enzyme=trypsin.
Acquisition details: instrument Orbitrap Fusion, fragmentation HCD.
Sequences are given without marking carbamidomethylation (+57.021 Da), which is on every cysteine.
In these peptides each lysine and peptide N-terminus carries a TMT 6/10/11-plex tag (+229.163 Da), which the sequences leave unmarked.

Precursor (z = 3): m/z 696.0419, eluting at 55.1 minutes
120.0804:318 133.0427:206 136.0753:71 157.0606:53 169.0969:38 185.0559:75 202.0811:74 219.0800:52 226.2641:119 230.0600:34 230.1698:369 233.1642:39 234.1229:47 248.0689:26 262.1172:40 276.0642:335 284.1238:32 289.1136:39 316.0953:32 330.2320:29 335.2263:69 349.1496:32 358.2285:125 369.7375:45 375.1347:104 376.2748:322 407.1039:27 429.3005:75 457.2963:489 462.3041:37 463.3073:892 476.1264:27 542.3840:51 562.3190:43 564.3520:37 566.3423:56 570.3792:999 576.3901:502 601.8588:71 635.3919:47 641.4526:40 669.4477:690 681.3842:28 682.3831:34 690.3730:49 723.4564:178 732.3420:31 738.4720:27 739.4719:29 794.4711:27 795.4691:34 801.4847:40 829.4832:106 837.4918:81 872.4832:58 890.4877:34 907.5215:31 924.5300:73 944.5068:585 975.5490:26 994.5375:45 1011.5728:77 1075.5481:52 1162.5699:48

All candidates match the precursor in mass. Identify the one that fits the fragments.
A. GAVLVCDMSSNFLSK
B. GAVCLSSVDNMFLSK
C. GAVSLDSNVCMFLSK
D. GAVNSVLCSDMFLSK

A fits best. Counting the matched b and y ions gives 15 for A, 6 for B, 6 for C and 6 for D.

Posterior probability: 0.99
Peak identities: imm(F) 120.0804, imm(C(cam)) 133.0427, int. SN 202.0811, int. MS 219.0800, whole tag 230.1698, int. NF-CO 234.1229, int. CD-CO 248.0689, int. NF 262.1172, int. CD 276.0642, int. SSN 289.1136, a2+ 330.2320, int. SNF 349.1496, b2+ 358.2285, int. VCD 375.1347, y1+ 376.2748, int. CDM 407.1039, a3+ 429.3005, b3+ 457.2963, y2+ 463.3073, a4+ 542.3840, b4+ 570.3792, y3+ 576.3901, a5+ 641.4526, b5+ 669.4477, precursor-NH3+++ 690.3730, y4+ 723.4564, a6+ 801.4847, b6+ 829.4832, y5+ 837.4918, y6+ 924.5300, b7+ 944.5068, y7-NH3+ 994.5375, y7+ 1011.5728, b8+ 1075.5481, b9+ 1162.5699